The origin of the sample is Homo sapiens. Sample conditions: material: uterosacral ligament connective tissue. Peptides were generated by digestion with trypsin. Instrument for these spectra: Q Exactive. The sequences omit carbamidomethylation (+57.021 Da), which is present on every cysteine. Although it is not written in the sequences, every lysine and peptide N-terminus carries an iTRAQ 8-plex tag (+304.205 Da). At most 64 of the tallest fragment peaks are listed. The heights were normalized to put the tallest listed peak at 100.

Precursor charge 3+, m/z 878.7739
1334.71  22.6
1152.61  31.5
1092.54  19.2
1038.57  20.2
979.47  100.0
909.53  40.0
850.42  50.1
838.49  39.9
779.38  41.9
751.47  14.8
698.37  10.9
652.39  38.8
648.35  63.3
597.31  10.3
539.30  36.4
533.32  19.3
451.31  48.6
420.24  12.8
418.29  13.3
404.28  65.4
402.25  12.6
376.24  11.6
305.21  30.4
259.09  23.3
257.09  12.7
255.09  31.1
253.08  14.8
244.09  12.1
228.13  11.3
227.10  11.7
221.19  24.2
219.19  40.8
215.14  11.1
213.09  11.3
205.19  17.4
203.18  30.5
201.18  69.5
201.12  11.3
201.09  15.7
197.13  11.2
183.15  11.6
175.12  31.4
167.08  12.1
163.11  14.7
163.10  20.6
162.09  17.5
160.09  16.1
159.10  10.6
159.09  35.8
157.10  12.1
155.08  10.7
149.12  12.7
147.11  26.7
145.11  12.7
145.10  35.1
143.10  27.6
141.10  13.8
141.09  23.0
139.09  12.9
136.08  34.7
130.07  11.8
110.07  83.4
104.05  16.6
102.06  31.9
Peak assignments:
110.07 → imm. H
404.28 → b1
648.35 → b3
909.53 → y8
838.49 → y7
652.39 → y5
539.30 → y4
102.06 → imm. E
1152.61 → y10
175.12 → y1
1038.57 → y9
533.32 → b2
104.05 → imm. M
402.25 → y3
First choice: VEDM(ox)AELTCLNEASVLHNLR (prob. 99%)
Chemical formula: C103[13C]7H184N31[15N]O38S2
Theoretical neutral mass: 2633.3096 Da
Matched intensity: 32%
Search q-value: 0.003
Protein: Myosin-11 (MYH11, P35749)
Position in protein: 87-106